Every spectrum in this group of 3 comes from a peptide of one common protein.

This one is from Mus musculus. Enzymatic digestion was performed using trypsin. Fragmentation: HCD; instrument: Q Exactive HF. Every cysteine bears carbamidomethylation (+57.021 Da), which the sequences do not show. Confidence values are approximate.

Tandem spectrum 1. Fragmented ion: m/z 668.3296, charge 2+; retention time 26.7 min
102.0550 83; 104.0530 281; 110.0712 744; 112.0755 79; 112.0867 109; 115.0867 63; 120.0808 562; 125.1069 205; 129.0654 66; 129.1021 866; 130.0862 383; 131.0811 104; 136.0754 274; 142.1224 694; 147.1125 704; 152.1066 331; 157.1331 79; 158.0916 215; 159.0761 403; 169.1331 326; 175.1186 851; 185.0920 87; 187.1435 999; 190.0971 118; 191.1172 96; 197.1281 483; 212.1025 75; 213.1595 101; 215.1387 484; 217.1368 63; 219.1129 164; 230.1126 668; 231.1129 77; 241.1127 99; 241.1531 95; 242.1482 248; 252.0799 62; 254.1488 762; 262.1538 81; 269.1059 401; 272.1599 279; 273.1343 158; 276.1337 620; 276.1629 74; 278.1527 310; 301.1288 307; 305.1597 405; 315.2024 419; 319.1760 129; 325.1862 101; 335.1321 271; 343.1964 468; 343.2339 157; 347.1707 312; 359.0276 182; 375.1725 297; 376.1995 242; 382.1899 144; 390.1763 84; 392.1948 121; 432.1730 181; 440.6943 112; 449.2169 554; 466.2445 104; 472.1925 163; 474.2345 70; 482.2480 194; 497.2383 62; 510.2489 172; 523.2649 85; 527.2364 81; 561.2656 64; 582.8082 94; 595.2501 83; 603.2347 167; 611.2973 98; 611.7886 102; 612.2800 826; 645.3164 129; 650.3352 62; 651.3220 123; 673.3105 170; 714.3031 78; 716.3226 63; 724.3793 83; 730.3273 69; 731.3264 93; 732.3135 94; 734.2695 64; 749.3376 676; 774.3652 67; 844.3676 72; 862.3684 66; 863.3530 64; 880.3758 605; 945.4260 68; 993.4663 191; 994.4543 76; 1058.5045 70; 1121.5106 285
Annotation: imm(M) (104.0530), imm(H) (110.0712), GA internal (129.0654), y1-H2O+ (129.1021), y1-NH3+ (130.0862), TG-CO internal (131.0811), imm(Y) (136.0754), y1+ (147.1125), TG internal (159.0761), a2+ (187.1435), b2-H2O+ (197.1281), TGA-H2O internal (212.1025), b2+ (215.1387), TGA internal (230.1126), MH-CO internal (241.1127), GAI internal (242.1482), b3-H2O+ (254.1488), MH internal (269.1059), b3+ (272.1599), HY-CO internal (273.1343), y2+ (278.1527), HY internal (301.1288), a4+ (315.2024), b4-H2O+ (325.1862), YGN internal (335.1321), b4+ (343.1964), y6++ (375.1725), IMH internal (382.1899), y3+ (392.1948), y7++ (440.6943), y4+ (449.2169), HYGN internal (472.1925), y8++ (497.2383), y10++ (561.2656), y5-NH3+ (595.2501), y11++ (611.7886), y5+ (612.2800), b7+ (724.3793), y6-NH3+ (732.3135), y6+ (749.3376), y7-NH3+ (863.3530), y7+ (880.3758), y8+ (993.4663), b10+ (1058.5045), y10+ (1121.5106)
Leading candidate: LTGAIMHYGNMK
Certainty: very strong

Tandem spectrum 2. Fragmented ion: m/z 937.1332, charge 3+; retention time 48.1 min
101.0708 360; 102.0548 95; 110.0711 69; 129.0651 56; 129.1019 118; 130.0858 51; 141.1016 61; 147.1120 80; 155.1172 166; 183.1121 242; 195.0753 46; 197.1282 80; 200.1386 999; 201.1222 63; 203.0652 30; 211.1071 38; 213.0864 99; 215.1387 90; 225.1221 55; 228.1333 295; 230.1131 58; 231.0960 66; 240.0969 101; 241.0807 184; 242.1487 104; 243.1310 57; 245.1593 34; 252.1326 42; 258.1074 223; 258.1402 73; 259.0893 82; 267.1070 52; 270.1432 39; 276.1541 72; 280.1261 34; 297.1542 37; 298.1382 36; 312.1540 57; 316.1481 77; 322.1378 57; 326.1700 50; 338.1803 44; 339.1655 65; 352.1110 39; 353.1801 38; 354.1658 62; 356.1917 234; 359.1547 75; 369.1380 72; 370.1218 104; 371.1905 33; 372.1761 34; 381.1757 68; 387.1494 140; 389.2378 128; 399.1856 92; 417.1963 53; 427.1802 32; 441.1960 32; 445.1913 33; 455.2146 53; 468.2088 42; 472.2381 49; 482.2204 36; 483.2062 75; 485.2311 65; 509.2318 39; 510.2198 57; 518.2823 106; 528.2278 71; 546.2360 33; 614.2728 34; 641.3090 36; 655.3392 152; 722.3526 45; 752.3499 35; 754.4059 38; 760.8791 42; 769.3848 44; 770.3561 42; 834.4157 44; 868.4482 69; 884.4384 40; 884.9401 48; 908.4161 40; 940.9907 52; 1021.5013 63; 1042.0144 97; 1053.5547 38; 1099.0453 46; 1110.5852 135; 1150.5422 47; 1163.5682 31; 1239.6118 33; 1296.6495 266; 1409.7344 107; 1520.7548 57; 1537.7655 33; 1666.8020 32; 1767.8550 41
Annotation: imm(Q) (101.0708), imm(E) (102.0548), imm(H) (110.0711), y1-H2O+ (129.1019), y1-NH3+ (130.0858), y1+ (147.1120), IS-H2O internal (183.1121), LT-H2O internal (197.1282), a2+ (200.1386), IS internal (201.1222), SD internal (203.0652), b2-NH3+ (211.1071), TE-H2O internal (213.0864), LT internal (215.1387), EI-H2O internal (225.1221), b2+ (228.1333), QE-CO internal (230.1131), TE internal (231.0960), QE-H2O internal (240.0969), EE-H2O internal (241.0807), LQ internal (242.1487), EI internal (243.1310), QE internal (258.1074), y2-H2O+ (258.1402), EE internal (259.0893), HE internal (267.1070), y2+ (276.1541), ISD-H2O internal (298.1382), ISD internal (316.1481), b3-H2O+ (338.1803), b3-NH3+ (339.1655), LQE-H2O internal (353.1801), EEI-H2O internal (354.1658), b3+ (356.1917), TEQ internal (359.1547), QEE-H2O internal (369.1380), LQE internal (371.1905), EEI internal (372.1761), QEE internal (387.1494), y3+ (389.2378), SDLT internal (417.1963), EISD internal (445.1913), b4-NH3+ (468.2088), LTEQ internal (472.2381), b4+ (485.2311), HELE internal (509.2318), y4+ (518.2823), b5+ (614.2728), y5+ (655.3392), y6+ (754.4059), y14-NH3++ (760.8791), y7+ (868.4482), y16++ (884.4384), y16++ 13C (884.9401), y17++ (940.9907), y19++ (1042.0144), y9+ (1053.5547), y10+ (1110.5852), y12+ (1296.6495), y13+ (1409.7344), y14-NH3+ (1520.7548)
Leading candidate: NLQEEISDLTEQLGEGGKNVHELEK
Certainty: very strong

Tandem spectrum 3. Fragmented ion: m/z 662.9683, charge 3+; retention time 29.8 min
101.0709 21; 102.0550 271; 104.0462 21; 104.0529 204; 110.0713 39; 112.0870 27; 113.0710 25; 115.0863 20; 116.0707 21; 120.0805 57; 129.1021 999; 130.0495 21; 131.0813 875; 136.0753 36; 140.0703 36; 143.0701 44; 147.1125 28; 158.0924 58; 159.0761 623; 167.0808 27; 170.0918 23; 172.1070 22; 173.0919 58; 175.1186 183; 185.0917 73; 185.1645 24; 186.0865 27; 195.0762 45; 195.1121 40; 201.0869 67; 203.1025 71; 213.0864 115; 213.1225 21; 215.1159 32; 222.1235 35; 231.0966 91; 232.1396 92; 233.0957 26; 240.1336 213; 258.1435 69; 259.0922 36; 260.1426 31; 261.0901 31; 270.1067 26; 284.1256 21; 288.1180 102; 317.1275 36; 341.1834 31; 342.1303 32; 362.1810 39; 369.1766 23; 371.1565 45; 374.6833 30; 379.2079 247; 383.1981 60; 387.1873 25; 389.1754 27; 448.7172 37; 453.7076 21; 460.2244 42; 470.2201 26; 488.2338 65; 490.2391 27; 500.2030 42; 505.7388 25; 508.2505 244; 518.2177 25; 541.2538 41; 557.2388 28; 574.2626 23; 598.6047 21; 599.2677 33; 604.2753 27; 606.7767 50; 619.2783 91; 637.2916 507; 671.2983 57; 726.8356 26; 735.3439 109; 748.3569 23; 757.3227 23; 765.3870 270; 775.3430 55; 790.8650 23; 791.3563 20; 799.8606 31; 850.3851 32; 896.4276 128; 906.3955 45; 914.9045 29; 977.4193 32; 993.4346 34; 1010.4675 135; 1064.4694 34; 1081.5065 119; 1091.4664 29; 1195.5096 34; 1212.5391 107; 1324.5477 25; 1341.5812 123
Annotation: imm(E) (102.0550), imm(M) (104.0529), imm(R-NH3) (112.0870), imm(F) (120.0805), a2+ (131.0813), y1-NH3+ (158.0924), b2+ (159.0761), AE-CO internal (173.0919), y1+ (175.1186), AN internal (186.0865), AE internal (201.0869), ET-CO internal (203.1025), ET-H2O internal (213.0864), y2-NH3+ (215.1159), ET internal (231.0966), y2+ (232.1396), EM-CO internal (233.0957), EK-H2O internal (240.1336), EK internal (258.1435), EE internal (259.0922), MK internal (260.1426), EM internal (261.0901), b3-H2O+ (270.1067), b3+ (288.1180), MAN internal (317.1275), y3-NH3+ (362.1810), EKE-H2O internal (369.1766), b4-H2O+ (371.1565), y6-NH3++ (374.6833), y3+ (379.2079), y6++ (383.1981), EKE internal (387.1873), y7++ (448.7172), KEMA internal (460.2244), ETEK internal (488.2338), y4-H2O+ (490.2391), b5-H2O+ (500.2030), y8++ (505.7388), y4+ (508.2505), y9++ (541.2538), y10++ (606.7767), y5-H2O+ (619.2783), y5+ (637.2916), y11++ (671.2983), y12-NH3++ (726.8356), y12++ (735.3439), y6-NH3+ (748.3569), y6+ (765.3870), b7+ (775.3430), y13-H2O++ (790.8650), y13-NH3++ (791.3563), y13++ (799.8606), y14++ (850.3851), y7+ (896.4276), y15++ (914.9045), b9+ (977.4193), y8-NH3+ (993.4346), y8+ (1010.4675), y9-NH3+ (1064.4694), y9+ (1081.5065), b10+ (1091.4664), y10-NH3+ (1195.5096), y10+ (1212.5391), y11+ (1341.5812)
Leading candidate: SAETEKEMANMKEEFGR
Certainty: very strong

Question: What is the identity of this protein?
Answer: Myosin-6 (Myh6, Q02566).